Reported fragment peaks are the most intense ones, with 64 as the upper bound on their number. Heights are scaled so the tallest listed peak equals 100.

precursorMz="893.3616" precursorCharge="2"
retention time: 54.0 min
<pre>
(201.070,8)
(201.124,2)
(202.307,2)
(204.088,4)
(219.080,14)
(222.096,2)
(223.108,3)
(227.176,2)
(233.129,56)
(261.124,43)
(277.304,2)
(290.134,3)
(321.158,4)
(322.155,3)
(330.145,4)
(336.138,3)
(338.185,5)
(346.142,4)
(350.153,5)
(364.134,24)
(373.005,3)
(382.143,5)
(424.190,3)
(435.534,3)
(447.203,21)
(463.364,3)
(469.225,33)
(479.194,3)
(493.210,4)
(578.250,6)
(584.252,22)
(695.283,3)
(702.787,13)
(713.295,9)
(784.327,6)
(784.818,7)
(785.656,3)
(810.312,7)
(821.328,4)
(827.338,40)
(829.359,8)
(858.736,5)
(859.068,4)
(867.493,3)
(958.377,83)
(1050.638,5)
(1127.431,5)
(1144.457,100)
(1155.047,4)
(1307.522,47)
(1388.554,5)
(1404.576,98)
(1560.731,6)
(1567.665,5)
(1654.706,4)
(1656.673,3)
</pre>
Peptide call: MSYPYWMNEDMYR
Match probability: 99%
PTMs: none; Elemental formula: C80H108N18O23S3; Calculated monoisotopic mass: 1784.6997 Da; Precursor error: +5.0 ppm; Share of listed intensity explained: 85%; Bonds covered: 10 of 12; From protein: Basic juvenile hormone-suppressible protein 1 (LOC113509921, A0A6J1WF64); Neutral mass: 1784.709 Da; Specificity: one end was not made by the enzyme; Stretches of unproven order: M1-S2, Y12-R13
Fragment matches: {"y2 +YR": 338.185, "y3 +M": 469.225, "y4 +D": 584.252, "y5 +E": 713.295, "y6 +N": 827.338, "y7 +M": 958.377, "y8 +W": 1144.457, "y9 +Y": 1307.522, "y10 +P": 1404.576, "y10²⁺": 702.787, "y11²⁺ +Y": 784.327, "b2 +MS": 219.080, "b3 +Y": 382.143, "b4 +P": 479.194, "y2-NH3": 321.158, "y5-H2O": 695.283, "y8-NH3": 1127.431, "b2-H2O": 201.070, "b3-H2O": 364.134, "YP-CO internal": 233.129, "YP internal": 261.124, "YW-CO internal": 322.155, "YW internal": 350.153, "YPY internal": 424.190, "PYW internal": 447.203, "PYWMNE internal": 821.328}

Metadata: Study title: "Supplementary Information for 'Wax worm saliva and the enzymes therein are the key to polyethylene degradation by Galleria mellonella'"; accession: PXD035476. Sample origin: Galleria mellonella. The sample: material: saliva; time: larva; medium: beeswax. Proteins were cut into peptides with trypsin. Instrument: Q Exactive HF.